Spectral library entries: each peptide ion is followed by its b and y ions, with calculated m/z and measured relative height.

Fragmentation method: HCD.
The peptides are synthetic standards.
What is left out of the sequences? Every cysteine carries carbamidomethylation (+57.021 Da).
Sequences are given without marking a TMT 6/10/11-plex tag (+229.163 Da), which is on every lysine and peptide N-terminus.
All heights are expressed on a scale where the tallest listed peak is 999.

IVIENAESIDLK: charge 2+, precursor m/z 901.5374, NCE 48
343.2543	999 [b1]
376.2757	240 [y1]
442.3227	639 [b2]
489.3598	300 [y2]
555.4067	190 [b3]
604.3867	70 [y3]
684.4493	130 [b4]
717.4708	20 [y4]
798.4922	90 [b5]
804.5028	30 [y5]
869.5294	40 [b6]
998.5720	20 [b7]
1085.6040	10 [b8]

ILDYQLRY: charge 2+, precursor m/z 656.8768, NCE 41
182.0812	20 [y1]
338.1823	50 [y2]
343.2543	240 [b1]
451.2664	40 [y3]
456.3383	130 [b2]
566.3398	30 [b7²⁺]
571.3653	999 [b3]
579.3250	400 [y4]
734.4286	250 [b4]
742.3882	539 [y5]
857.4152	50 [y6]
862.4872	210 [b5]
970.4993	130 [y7]
975.5712	60 [b6]

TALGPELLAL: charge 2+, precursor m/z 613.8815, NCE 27
132.1019	39 [y1]
203.1390	216 [y2]
316.2231	59 [y3]
402.2550	20 [b2]
515.3391	98 [b3]
572.3605	137 [b4]
798.4559	999 [b6]
911.5400	823 [b7]
1024.6240	176 [b8]
1095.6611	20 [b9]

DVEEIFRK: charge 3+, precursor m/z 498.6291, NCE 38
266.6920	30 [y2²⁺]
340.2263	40 [y3²⁺]
345.1971	310 [b1]
376.2757	490 [y1]
396.7683	519 [y4²⁺]
444.2656	240 [b2]
461.2896	400 [y5²⁺]
525.8109	60 [y6²⁺]
559.8058	100 [b7²⁺]
573.3082	639 [b3]
575.3451	569 [y7²⁺]
702.3508	999 [b4]
815.4348	270 [b5]
962.5032	50 [b6]

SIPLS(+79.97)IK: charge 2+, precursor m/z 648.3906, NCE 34
317.2022	60 [b1]
376.2757	999 [y1]
430.2863	430 [b2]
489.3598	529 [y2]
490.2932	30 [y6²⁺]
807.4215	30 [b5]
920.5056	100 [b6]

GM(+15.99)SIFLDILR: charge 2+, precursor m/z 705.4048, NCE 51
175.1190	999 [y1]
287.1917	210 [b1]
288.2030	140 [y2]
401.2871	649 [y3]
434.2271	40 [b2]
516.3140	70 [y4]
521.2591	70 [b3]
629.3981	30 [y5]
634.3431	50 [b4]
776.4665	40 [y6]
781.4116	20 [b5]
889.5505	140 [y7]
976.5826	60 [y8]

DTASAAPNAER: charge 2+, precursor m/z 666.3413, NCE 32
175.1190	410 [y1]
304.1616	20 [y2]
329.1694	20 [y6²⁺]
345.1971	300 [b1]
375.1987	30 [y3]
446.2448	130 [b2]
517.2819	150 [b3]
586.2944	200 [y5]
604.3140	130 [b4]
657.3315	789 [y6]
675.3511	440 [b5]
728.3686	140 [y7]
746.3882	999 [b6]
815.4006	220 [y8]
886.4377	230 [y9]
957.4839	90 [b8]
987.4854	490 [y10]
1028.5210	100 [b9]
1157.5636	280 [b10]

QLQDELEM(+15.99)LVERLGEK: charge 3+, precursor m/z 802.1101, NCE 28
358.2288	30 [b1]
376.2757	30 [y1]
416.2661	70 [y5²⁺]
471.3128	20 [b2]
562.3398	20 [y3]
660.3813	30 [y9²⁺]
675.4238	10 [y4]
714.3984	40 [b4]
781.4447	999 [y11²⁺]
843.4410	10 [b5]
845.9660	50 [y12²⁺]
1015.0273	10 [b15²⁺]
1024.0508	20 [y15²⁺]
1085.5676	10 [b7]

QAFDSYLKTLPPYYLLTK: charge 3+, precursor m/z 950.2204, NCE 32
358.2288	60 [b1]
376.2757	90 [y1]
429.2659	40 [b2]
477.3234	100 [y2]
563.8391	20 [y7²⁺]
590.4075	80 [y3]
612.3655	360 [y8²⁺]
691.3613	110 [b4]
703.4915	50 [y4]
706.4030	140 [b8²⁺]
756.9268	400 [b9²⁺]
813.4688	999 [b10²⁺]
861.9952	60 [b11²⁺]
866.5549	40 [y5]
898.0603	30 [y11²⁺]
954.6024	10 [y12²⁺]
992.0532	30 [b13²⁺]
1054.5406	30 [b7]
1073.5848	30 [b14²⁺]
1079.6500	70 [y14²⁺]
1126.6710	80 [y7]
1130.1270	30 [b15²⁺]
1137.1635	10 [y15²⁺]
1186.6689	20 [b16²⁺]
1210.6978	20 [y16²⁺]
1223.7238	400 [y8]
1246.2163	10 [y17²⁺]
1336.8077	20 [y9]
1512.8462	20 [b9]
1625.9303	30 [b10]

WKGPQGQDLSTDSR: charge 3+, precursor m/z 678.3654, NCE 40
175.1190	170 [y1]
262.1510	999 [y2]
377.1779	20 [y3]
387.2574	70 [b2²⁺]
415.7681	120 [b3²⁺]
416.2495	100 [b1]
478.2256	20 [y4]
528.3237	110 [b5²⁺]
556.8345	60 [b6²⁺]
565.2576	50 [y5]
620.8638	70 [b7²⁺]
734.9193	60 [b9²⁺]
773.5074	30 [b2]
778.4353	30 [b10²⁺]
793.3687	50 [y7]
809.4233	60 [y13²⁺]
830.5289	20 [b3]
886.4726	70 [b12²⁺]
921.4272	20 [y8]
929.9886	40 [b13²⁺]
978.4487	80 [y9]
1055.6403	20 [b5]
1106.5072	10 [y10]
1203.5601	50 [y11]
1260.5815	90 [y12]
1355.7472	10 [b8]
1617.8394	10 [y13]

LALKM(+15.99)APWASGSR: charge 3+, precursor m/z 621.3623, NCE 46
175.1190	579 [y1]
262.1510	60 [y2]
319.1725	220 [y3]
343.2543	799 [b1]
406.2045	190 [y4]
414.2914	999 [b2]
442.8203	669 [b4²⁺]
477.2416	230 [y5]
516.3380	80 [b5²⁺]
527.3754	490 [b3]
551.8566	60 [b6²⁺]
663.3209	150 [y6]
760.3737	569 [y7]
831.4108	340 [y8]
884.6334	70 [b4]

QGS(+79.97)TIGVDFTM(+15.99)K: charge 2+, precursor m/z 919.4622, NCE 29
358.2288	999 [b1]
376.2757	999 [y1]
415.2502	450 [b2]
523.3112	170 [y2]
582.2486	50 [b3]
624.3588	150 [y3]
771.4272	549 [y4]
796.3804	210 [b5]
886.4542	230 [y5]
952.4702	200 [b7]
985.5226	80 [y6]
1042.5441	270 [y7]
1067.4972	240 [b8]
1155.6282	90 [y8]
1256.6758	200 [y9]